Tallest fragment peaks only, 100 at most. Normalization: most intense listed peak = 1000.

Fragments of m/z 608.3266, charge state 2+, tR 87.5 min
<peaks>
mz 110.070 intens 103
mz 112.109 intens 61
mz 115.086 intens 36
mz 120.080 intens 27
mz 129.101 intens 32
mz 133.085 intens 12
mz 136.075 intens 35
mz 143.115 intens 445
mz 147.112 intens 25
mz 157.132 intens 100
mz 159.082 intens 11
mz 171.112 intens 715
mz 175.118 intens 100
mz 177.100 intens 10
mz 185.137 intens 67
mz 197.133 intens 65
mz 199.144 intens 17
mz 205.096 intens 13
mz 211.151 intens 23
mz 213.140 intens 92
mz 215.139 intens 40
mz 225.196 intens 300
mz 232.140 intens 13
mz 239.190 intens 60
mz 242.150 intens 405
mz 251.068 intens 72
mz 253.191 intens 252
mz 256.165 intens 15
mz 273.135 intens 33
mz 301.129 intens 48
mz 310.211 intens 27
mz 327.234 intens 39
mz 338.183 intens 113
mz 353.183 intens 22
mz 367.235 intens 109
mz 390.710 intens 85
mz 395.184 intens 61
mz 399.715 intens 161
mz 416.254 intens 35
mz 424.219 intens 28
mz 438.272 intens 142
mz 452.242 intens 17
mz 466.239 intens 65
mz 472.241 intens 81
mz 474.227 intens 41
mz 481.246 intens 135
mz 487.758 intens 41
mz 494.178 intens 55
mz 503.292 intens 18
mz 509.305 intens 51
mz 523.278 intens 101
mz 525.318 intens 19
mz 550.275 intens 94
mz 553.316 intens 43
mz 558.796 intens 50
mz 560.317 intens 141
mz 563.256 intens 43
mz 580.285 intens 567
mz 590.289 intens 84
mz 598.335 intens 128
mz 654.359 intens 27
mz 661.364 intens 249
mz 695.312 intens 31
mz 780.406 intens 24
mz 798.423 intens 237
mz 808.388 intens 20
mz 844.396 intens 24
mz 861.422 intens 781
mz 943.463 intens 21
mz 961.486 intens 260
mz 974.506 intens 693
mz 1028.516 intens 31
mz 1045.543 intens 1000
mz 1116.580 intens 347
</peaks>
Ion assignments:
- 175.118: y1+
- 338.183: y2+
- 466.239: y3+
- 580.285: y4+
- 861.422: y7+
- 974.506: y8+
- 487.758: y8++
- 1045.543: y9+
- 1116.580: y10+
- 558.796: y10++
- 171.112: b2+
- 242.150: b3+
- 563.256: y4-NH3+
- 844.396: y7-NH3+
- 1028.516: y9-NH3+
- 550.275: y10-NH3++
- 256.165: int AAL
- 353.183: int AALN(-nh3)
- 136.075: imm(Y)
Call: VAALN(-nh3)AINQYR
Reliability: 0.70
Could also be: none close

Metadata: The sample originates from Heligmosomoides polygyrus bakeri. Conditions of this sample: material: excretory-secretory products; time: L4 stage (6 days post infection). Proteolysis was carried out with trypsin. Acquisition was done on LTQ Orbitrap Elite.